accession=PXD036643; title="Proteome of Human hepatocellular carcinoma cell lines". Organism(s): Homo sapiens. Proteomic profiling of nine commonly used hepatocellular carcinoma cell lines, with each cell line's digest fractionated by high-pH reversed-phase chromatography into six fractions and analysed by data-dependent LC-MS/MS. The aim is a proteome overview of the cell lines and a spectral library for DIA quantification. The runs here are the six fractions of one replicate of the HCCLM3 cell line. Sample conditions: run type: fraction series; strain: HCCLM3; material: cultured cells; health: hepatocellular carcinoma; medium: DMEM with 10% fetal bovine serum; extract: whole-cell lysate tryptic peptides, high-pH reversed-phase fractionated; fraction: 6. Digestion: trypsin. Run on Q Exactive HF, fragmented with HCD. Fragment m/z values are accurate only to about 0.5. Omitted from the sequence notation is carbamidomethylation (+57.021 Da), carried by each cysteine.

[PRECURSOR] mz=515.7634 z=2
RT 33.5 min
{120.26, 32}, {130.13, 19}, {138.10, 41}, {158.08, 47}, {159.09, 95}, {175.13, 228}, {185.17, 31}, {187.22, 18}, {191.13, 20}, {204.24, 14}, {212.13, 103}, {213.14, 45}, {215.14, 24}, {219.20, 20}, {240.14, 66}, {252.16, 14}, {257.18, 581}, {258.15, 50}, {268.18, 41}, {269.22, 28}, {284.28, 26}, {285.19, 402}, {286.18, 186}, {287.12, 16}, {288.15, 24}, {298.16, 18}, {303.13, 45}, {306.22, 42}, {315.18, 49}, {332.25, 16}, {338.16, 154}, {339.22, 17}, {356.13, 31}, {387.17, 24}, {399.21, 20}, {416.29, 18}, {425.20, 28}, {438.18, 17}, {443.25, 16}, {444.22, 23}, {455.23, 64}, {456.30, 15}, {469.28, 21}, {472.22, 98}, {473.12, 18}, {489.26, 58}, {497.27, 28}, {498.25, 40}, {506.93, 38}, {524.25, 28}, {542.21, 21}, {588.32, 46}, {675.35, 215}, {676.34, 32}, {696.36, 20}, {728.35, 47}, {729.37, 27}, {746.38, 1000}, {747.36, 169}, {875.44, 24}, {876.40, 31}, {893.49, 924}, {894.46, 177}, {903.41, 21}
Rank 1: HFASVWQR, 99%
Mods: none; Elemental formula: C48H67N15O11; Bond coverage: 7 of 7; From protein: Aspartyl/asparaginyl beta-hydroxylase (ASPH, Q12797); Protein positions: 555-562; Protein's organism: Homo sapiens; Precursor neutral mass: 1029.512 Da; Order taken from the database: none
Peak labels: y1-17 = 158.08 | immonium W = 159.09 | y1 = 175.13 | a2 = 257.18 | b2 or y2-18 = 285.19 | y2 = 303.13 | b3-18 = 338.16 | b3 = 356.13 | b4-18 = 425.20 | b4 = 443.25 | y3-17 = 472.22 | y3-17+i = 473.12 | y3 = 489.26 | b5-18 = 524.25 | b5 = 542.21 | y4 = 588.32 | y5 = 675.35 | y5+i = 676.34 | y6 = 746.38 | y6+i = 747.36 | y7-18 = 875.44 | y7-17 = 876.40 | y7 = 893.49 | y7+i = 894.46